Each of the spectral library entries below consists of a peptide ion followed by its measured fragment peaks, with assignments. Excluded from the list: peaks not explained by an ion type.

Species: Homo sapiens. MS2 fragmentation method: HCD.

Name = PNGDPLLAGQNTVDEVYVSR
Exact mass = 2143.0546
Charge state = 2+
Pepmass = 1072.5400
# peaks
[136.0756 4] Imm-Y
[175.1186 7] y1
[183.1488 5] int PL-CO
[211.1442 12] int PL
[212.1020 7] b2
[262.1502 20] y2
[269.1248 3] b3
[324.2289 7] int PLL
[361.2163 6] y3
[367.1252 7] b4-NH3
[384.1509 100] b4
[395.2638 5] int PLLA
[524.2842 29] y4
[566.2906 4] a6
[576.2789 4] b6-H2O
[577.2641 6] b6-NH3
[594.2868 17] b6
[623.3521 4] y5
[690.3451 6] b7-NH3
[707.3723 29] b7
[752.3929 28] y6
[778.4054 23] b8
[867.4135 23] y7
[872.4512 7] y16-NH3++
[880.9681 37] y16++
[966.4824 13] y8
[1064.0156 17] p-NH3++
[1064.5243 25] p-NH3++ isotope
[1067.5402 13] y9
[1181.5780 24] y10
[1309.6515 6] y11
[1349.6323 5] y12-NH3
[1366.6533 74] y12
[1437.6968 71] y13
[1550.7888 24] y14
[1760.9290 37] y16
END
Match confidence: 0.90

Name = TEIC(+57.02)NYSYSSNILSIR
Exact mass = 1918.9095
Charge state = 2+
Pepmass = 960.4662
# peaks
[136.0759 12] Imm-Y
[158.0920 3] y1-NH3
[175.1192 25] y1
[213.0862 2] b2-H2O
[231.0975 4] b2
[288.2030 3] y2
[358.2061 3] y3-NH3
[375.2345 32] y3
[488.3188 29] y4
[601.4058 13] y5
[715.4501 13] y6
[802.4806 27] y7
[889.5110 53] y8
[1052.5785 51] y9
[1139.6066 100] y10
[1302.6635 45] y11
END
Match confidence: 0.99

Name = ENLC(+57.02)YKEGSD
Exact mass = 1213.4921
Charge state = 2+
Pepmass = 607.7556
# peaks
[102.0554 19] a1
[133.0431 21] Imm-C(cam)
[134.0450 23] y1
[136.0757 35] Imm-Y
[145.0605 7] int GS
[200.1393 9] int NL-CO
[203.0663 7] y2-H2O
[216.0988 8] a2
[221.0765 25] y2
[226.0822 51] b2-H2O
[227.0666 9] b2-NH3
[228.1332 3] int NL
[244.0926 78] b2
[246.1274 5] int LC(+57.02)-CO
[274.1240 12] int LC(+57.02)
[292.1657 19] int YK
[296.1058 9] int C(+57.02)Y-CO
[324.1016 11] int C(+57.02)Y
[339.1660 46] b3-H2O
[357.1751 19] b3
[389.1295 6] y4-H2O
[402.1996 6] int KEGS
[407.1415 10] y4
[421.2098 13] int YKE
[429.6683 11] y7++
[452.1994 8] int C(+57.02)YK
[486.2118 5] y8++
[499.1942 9] b4-H2O
[517.2209 8] y5-H2O
[535.2364 70] y5
[680.2891 21] y6-H2O
[698.2983 100] y6
[840.3185 10] y7-H2O
[841.3016 11] y7-NH3
[858.3292 94] y7
[919.4059 9] b7-H2O
[971.4128 39] y8
END
Match confidence: 0.99

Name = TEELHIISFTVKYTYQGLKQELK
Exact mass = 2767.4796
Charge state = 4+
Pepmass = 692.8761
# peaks
[110.0716 50] Imm-H
[120.0807 84] Imm-F
[129.1022 100] y1-H2O
[130.0859 14] y1-NH3
[136.0757 40] Imm-Y
[147.1125 42] y1
[203.1027 68] a2
[213.0865 12] b2-H2O
[231.0968 57] b2
[260.1962 41] y2
[314.2067 52] int IIS
[360.1383 38] b3
[380.1929 18] int ELH
[435.2196 10] int SFTV
[517.2943 13] y4
[582.2884 12] a5
[604.3299 11] y10++
[610.2830 35] b5
[685.8657 49] y11++
[688.6240 42] p-NH3++++
[688.8758 49] p-NH3++++ isotope
[723.3664 38] b6
[749.9191 33] y12++
[750.4202 41] y12++ isotope
[815.4981 44] y7
[836.4518 11] b7
[923.5023 14] y15++
[967.0184 15] y16++
[1023.5605 51] y17++
END
Match confidence: 0.98

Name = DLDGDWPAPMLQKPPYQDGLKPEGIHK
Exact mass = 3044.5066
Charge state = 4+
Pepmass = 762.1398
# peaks
[110.0725 10] Imm-H
[129.1032 22] y1-H2O
[136.0767 7] Imm-Y
[141.1032 17] int PA-CO
[147.1138 8] y1
[159.0928 99] Imm-W
[169.0985 15] int PA
[201.1075 10] int PM-CO
[201.1247 100] a2
[229.1015 11] int PM
[229.1201 34] b2
[242.1517 6] int LQ
[266.1634 6] y2-H2O
[274.1208 5] int DW-CO
[284.1732 13] y2
[288.0842 20] int DGD
[302.1148 9] int DW
[342.1865 11] int PML
[344.1480 16] b3
[355.1791 7] int WPA
[401.1693 8] b4
[454.2812 6] y4
[470.2465 13] int PMLQ
[474.1647 11] int DGDW
[489.7931 14] y9++
[498.1884 6] b5-H2O
[510.2782 5] int PAPML
[516.1977 16] b5
[598.3427 15] int PMLQK
[601.2701 5] int PPYQD
[638.3365 5] int PAPMLQ
[674.2817 5] a6
[680.3780 29] y6
[684.2693 5] b6-H2O
[702.2738 12] b6
[726.0622 75] y19+++
[741.4002 8] y13++
[749.7429 13] y20+++
[780.9238 11] y14-H2O++
[781.4227 13] y14-H2O++ isotope
[782.0941 57] y21+++
[789.9227 65] y14++
[808.4756 6] y7
[844.1171 23] y22+++
[853.9714 19] y15++
[901.4695 7] y24+++
[909.4939 11] y16-NH3++
[918.0028 8] y16++
[918.5022 10] y16++ isotope
[974.5501 9] y17++
[978.5882 9] y9
[1040.0555 6] y18++
[1080.0809 5] y19-NH3++
[1088.5913 35] y19++
[1093.6165 6] y10
[1124.1017 8] y20++
[1172.6354 14] y21++
[1578.8424 19] y14
END
Match confidence: 0.99